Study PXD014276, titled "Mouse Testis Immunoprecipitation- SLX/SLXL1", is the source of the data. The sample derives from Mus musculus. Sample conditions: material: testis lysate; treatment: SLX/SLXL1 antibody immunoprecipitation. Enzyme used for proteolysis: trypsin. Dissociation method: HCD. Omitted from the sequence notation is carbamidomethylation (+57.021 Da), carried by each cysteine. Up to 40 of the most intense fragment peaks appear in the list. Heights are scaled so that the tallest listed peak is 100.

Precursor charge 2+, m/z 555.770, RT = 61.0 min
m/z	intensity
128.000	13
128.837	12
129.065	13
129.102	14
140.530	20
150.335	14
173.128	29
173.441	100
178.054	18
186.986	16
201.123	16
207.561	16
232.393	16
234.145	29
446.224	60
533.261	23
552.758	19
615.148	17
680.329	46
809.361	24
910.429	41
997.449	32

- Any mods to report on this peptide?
  Negative.

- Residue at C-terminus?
  Lysine (K)

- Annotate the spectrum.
  234.145	y2 +SK
446.224	y4 +PD
533.261	y5 +S
680.329	y6 +F
809.361	y7 +E
910.429	y8 +T
997.449	y9 +S
201.123	b2 +LS
129.102	y1-H2O
173.128	a2

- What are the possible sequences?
  LSTEFSPDSK
Chance of being right: 0.99

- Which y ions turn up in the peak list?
  y2, y4, y5, y6, y7, y8 and y9.